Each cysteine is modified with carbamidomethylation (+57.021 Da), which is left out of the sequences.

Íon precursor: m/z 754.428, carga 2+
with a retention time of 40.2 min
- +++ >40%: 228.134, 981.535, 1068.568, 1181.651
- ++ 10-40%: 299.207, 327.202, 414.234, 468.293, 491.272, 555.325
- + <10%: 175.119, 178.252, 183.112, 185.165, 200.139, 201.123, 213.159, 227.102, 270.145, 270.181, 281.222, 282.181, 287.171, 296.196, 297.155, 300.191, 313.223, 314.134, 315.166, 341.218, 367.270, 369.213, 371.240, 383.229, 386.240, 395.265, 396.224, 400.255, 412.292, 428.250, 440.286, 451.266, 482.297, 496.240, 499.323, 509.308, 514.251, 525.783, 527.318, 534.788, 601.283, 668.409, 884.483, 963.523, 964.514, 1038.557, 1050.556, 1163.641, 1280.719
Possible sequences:
- GGLVISPESLSPPVR (near certain)
Elemental formula: C67H114N18O21 | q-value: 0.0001 | Protein match: Acyl-CoA dehydrogenase family member 10 (ACAD10, Q6JQN1)
Peaks accounted for: y(1) (175.119), internal IS-H2O (183.112), internal LV-CO (185.165), a(3) (200.139), internal IS (201.123), internal LV (213.159), internal PE (227.102), b(3) (228.134), internal GLV (270.181), internal VIS-H2O (282.181), a(4) (299.207), internal VIS (300.191), internal SPE (314.134), b(4) (327.202), y(3) (371.240), a(5) (412.292), b(5) (440.286), y(4)-NH3 (451.266), y(4) (468.293), y(9)++ (491.272), a(6) (499.323), b(6)-H2O (509.308), internal PESLS (514.251), y(10)-H2O++ (525.783), b(6) (527.318), y(10)++ (534.788), y(5) (555.325), y(6) (668.409), y(8) (884.483), y(9)-H2O (963.523), y(9)-NH3 (964.514), y(9) (981.535), y(10)-H2O (1050.556), y(10) (1068.568), y(11)-H2O (1163.641), y(11) (1181.651), y(12) (1280.719)

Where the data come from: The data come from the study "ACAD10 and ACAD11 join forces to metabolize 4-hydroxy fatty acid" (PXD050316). The sample under study is from Homo sapiens. HA/SBP-tagged ACAD10 affinity-purified from HepG2 lysate with anti-HA or streptavidin beads; S-Trap digestion with trypsin/LysC; nano-LC reversed-phase C18 gradient; Orbitrap Fusion Lumos DDA with HCD, Orbitrap MS1/MS2; Proteome Discoverer Sequest search. Experimental condition: material: cell lysate affinity pull-down; extract: anti-HA pull-down. Digestion enzyme: trypsin. How were the spectra acquired? On Orbitrap Fusion Lumos, using HCD.